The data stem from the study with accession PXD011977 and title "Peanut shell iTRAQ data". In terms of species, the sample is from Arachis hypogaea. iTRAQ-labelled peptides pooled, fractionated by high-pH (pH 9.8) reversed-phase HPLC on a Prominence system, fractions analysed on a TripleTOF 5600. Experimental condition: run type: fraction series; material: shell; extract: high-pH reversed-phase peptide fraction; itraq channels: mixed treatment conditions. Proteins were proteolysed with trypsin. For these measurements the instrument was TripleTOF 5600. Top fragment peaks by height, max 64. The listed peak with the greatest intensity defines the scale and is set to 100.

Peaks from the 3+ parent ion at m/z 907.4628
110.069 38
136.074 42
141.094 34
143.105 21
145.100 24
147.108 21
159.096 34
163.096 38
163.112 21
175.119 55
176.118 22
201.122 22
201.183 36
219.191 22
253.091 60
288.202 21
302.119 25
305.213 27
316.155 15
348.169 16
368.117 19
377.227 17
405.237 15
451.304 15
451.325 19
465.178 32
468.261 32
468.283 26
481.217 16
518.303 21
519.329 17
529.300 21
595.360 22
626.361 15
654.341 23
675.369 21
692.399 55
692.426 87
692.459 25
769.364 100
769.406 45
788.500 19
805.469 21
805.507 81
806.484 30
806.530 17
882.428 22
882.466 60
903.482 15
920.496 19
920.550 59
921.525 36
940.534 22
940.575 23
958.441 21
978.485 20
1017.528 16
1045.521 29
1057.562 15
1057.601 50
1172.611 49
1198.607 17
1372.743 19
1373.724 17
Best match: (itraq8)-YWDLYSSESLDHDLPGHLLR
Estimated confidence: almost certain, 99%
Precursor error: +4.3 ppm; Matched intensity: 35%; Observed mass: 2719.367 Da
Explained peaks:
110.069 38 H immonium
136.074 42 Y immonium
141.094 34 unassigned
143.105 21 unassigned
145.100 24 unassigned
147.108 21 unassigned
159.096 34 unassigned
163.096 38 unassigned
163.112 21 unassigned
175.119 55 y1
176.118 22 unassigned
201.122 22 unassigned
201.183 36 unassigned
219.191 22 unassigned
253.091 60 unassigned
288.202 21 y2
302.119 25 unassigned
305.213 27 whole tag
316.155 15 unassigned
348.169 16 unassigned
368.117 19 unassigned
377.227 17 unassigned
405.237 15 unassigned
451.304 15 unassigned
451.325 19 unassigned
465.178 32 unassigned
468.261 32 unassigned
468.283 26 b1
481.217 16 unassigned
518.303 21 unassigned
519.329 17 unassigned
529.300 21 y9²⁺
595.360 22 y5
626.361 15 a2
654.341 23 unassigned
675.369 21 unassigned
692.399 55 unassigned
692.426 87 y6
692.459 25 unassigned
769.364 100 unassigned
769.406 45 unassigned
788.500 19 unassigned
805.469 21 unassigned
805.507 81 y7
806.484 30 unassigned
806.530 17 unassigned
882.428 22 unassigned
882.466 60 b4
903.482 15 unassigned
920.496 19 unassigned
920.550 59 unassigned
921.525 36 unassigned
940.534 22 unassigned
940.575 23 unassigned
958.441 21 b13²⁺
978.485 20 unassigned
1017.528 16 unassigned
1045.521 29 b5
1057.562 15 unassigned
1057.601 50 y9
1172.611 49 y10
1198.607 17 unassigned
1372.743 19 y12
1373.724 17 unassigned